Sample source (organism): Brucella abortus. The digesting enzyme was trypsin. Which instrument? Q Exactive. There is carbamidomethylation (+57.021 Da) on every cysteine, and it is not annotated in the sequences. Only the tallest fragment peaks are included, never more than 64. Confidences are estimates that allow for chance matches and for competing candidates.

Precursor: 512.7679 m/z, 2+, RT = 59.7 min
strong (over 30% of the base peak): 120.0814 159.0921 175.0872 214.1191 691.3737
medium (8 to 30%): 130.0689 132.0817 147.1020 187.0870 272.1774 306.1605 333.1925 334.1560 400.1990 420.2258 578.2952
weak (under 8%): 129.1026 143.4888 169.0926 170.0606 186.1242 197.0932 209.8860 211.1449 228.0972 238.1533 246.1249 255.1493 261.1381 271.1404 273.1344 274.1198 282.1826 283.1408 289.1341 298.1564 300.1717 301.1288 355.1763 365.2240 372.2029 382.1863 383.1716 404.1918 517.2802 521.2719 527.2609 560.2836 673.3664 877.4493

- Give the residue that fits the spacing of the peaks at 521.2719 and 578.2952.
  Here the gap is 57.0233, a match for glycine (G) with its residue mass of 57.0215.

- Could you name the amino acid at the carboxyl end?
  K, lysine.

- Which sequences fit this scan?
  1. FWIGTSWK 99%

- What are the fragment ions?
  120.0814 [Imm-F], 129.1026 [y1-18], 159.0921 [Imm-W], 246.1249 [SW-28 internal], 261.1381 [y4(2+)], 272.1774 [WI-28 internal], 274.1198 [SW internal], 300.1717 [WI internal], 306.1605 [a2], 333.1925 [y2], 334.1560 [b2], 420.2258 [y3], 521.2719 [y4], 560.2836 [y5-18], 578.2952 [y5], 673.3664 [y6-18], 691.3737 [y6], 877.4493 [y7]

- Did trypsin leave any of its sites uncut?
  No.

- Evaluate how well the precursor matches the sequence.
  The theoretical m/z is 512.7662, which gives an error of +3.4 ppm.